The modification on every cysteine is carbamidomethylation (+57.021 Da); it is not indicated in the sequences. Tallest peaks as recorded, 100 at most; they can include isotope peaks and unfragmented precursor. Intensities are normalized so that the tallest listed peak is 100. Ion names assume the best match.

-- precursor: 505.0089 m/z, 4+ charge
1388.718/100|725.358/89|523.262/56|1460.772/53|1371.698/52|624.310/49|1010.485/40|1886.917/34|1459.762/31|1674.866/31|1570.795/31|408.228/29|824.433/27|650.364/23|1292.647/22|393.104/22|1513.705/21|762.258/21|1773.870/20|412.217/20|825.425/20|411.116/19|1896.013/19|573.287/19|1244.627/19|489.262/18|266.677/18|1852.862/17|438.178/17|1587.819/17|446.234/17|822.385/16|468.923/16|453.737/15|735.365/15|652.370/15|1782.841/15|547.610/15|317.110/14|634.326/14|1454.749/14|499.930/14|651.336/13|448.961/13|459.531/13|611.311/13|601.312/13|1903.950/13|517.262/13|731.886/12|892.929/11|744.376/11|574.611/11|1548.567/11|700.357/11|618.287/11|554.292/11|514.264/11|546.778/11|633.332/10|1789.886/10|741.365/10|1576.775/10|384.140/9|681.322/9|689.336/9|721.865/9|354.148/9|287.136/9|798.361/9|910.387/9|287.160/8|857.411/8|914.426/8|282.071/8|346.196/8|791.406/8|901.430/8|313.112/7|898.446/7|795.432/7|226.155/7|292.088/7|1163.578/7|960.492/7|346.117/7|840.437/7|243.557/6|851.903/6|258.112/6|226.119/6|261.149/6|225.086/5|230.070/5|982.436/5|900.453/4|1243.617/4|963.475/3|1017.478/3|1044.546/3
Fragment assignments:
y3+ +FNK 408.228
y5+ +NK 650.364
y7++ +QQ 453.737
y8++ +A 489.262
y9++ +D 546.778
y10+ +A 1163.578
y12+ +PK 1388.718
y13+ +A 1459.762
y14+ +Q 1587.819
y15+ +S 1674.866
y16+ +D 1789.886
y17+ +N 1903.950
b14++ 741.365
b17+++ +KFN 624.310
y5-NH3+ 633.332
y8-NH3+ 960.492
y10-H2O++ 573.287
y12-NH3+ 1371.698
y13-NH3++ 721.865
y14-NH3+ 1570.795
y17-NH3+ 1886.917
b17-H2O+ 1852.862
internal ADA 258.112
internal SQA 287.136
internal NDS 317.110
internal PKAD 412.217
y13+ M+1 1460.772
Best match: LNDSQAPKADAQQNKFNK (confidence 99%)
Error: +2.0 ppm
Share of listed intensity explained: 40%
Bond coverage: 14 of 17
Source protein: Immunoglobulin G-binding protein A (spa, P38507)
Protein positions: 85-102
Taxon: Staphylococcus aureus
Measured neutral mass: 2016.006 Da

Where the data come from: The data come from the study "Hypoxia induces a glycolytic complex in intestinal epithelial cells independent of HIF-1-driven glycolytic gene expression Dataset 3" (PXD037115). Sample: Homo sapiens. The sample: strain: Caco-2; material: cells. Enzyme used for proteolysis: trypsin. The instrument used was Q Exactive. The peak lists were processed by MaxQuant, which moves fragments of known charge to their 1+ m/z.